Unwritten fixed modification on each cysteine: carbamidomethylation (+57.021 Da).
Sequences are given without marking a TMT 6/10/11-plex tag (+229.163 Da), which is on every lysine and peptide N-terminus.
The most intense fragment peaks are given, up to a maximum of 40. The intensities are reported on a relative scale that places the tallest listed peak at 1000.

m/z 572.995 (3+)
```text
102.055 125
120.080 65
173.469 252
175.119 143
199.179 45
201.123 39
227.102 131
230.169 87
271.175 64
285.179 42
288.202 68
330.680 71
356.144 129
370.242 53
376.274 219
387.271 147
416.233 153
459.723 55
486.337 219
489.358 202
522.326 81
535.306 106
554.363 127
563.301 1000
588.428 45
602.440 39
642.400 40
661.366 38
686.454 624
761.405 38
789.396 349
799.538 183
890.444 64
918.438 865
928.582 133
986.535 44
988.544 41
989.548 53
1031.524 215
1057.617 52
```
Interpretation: DAFPEELLSVVLR - 0.99
Modified residues: only the fixed ones
Calculated mass: 1715.9661 Da
Explained intensity: 78%
Bond coverage: 10 of 12
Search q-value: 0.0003
Protein: acetyl-CoA C-acyltransferase (CTHT_0045020, G0S994)
Location: 39-51
Taxon: Chaetomium thermophilum
Order not shown by the fragments: D1-A2, L8-S9
Ions assigned: 102.055 is imm(E), 120.080 is imm(F), 175.119 is y1, 201.123 is internal LS, 227.102 is internal PE, 230.169 is cleaved tag, 271.175 is y2-NH3, 288.202 is y2, 356.144 is internal PEE, 370.242 is y3-NH3, 387.271 is y3, 416.233 is b2, 486.337 is y4, 535.306 is a3, 563.301 is b3, 686.454 is y6, 761.405 is a5, 789.396 is b5, 799.538 is y7, 890.444 is a6, 918.438 is b6, 928.582 is y8, 1031.524 is b7, 1057.617 is y9

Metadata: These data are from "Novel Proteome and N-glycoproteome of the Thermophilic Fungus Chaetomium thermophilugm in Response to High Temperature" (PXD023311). The sample comes from Thermochaetoides thermophila. The sample: strain: CGMCC 3.17990; material: mycelium; medium: CCM medium; time: 3 days growth; temperature: 30, 50 and 55 °C mixed in one TMT set; fraction: 6. Digestion protease: trypsin. Acquired on Q Exactive Plus with HCD.